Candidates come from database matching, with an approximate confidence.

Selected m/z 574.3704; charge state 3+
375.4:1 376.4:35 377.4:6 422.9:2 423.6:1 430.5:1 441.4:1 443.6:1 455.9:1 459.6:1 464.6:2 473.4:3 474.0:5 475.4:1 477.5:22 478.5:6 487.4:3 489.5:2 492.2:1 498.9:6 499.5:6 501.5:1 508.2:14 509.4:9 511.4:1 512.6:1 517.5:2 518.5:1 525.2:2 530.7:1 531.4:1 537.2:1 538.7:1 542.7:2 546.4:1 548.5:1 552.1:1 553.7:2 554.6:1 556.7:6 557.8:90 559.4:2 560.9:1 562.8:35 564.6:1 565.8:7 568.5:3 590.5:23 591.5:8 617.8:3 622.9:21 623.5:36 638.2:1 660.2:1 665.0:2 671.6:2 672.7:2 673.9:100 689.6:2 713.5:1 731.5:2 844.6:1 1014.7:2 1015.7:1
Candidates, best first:
- (+229.16)-AIFAVLTSVLTK(+229.16), firm, 99%
Mods: a TMT 6/10/11-plex tag on the N-terminus and a TMT 6/10/11-plex tag on K12
Calculated monoisotopic mass: 1720.0904 Da
Intensity explained: 67%
Backbone bonds with an ion: 7 of 11
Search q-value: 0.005
Protein match: General transcription factor 3C polypeptide 3 (GTF3C3, Q9Y5Q9)
Residues: 611-622
Protein's organism: Homo sapiens
Measured neutral mass: 1720.089 Da
Interpreted peaks:
y1 376.4
y2 477.5
y3 590.5
y4 689.6
b5 731.5
b6 2+ 422.9
b7 2+ 473.4
b10 2+ 622.9
b11 2+ 673.9
y4-H2O 671.6
b8-H2O 2+ 508.2
b9-H2O 2+ 557.8
parent-H2O 3+ 568.5
y1 isotope 377.4
y2 isotope 478.5
y3 isotope 591.5

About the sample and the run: The sample was taken from Homo sapiens. Enzyme: trypsin. For these measurements the instrument was Orbitrap Fusion Lumos and fragmentation was done by CID. Fragment masses are of low resolution, good to about 0.5 m/z.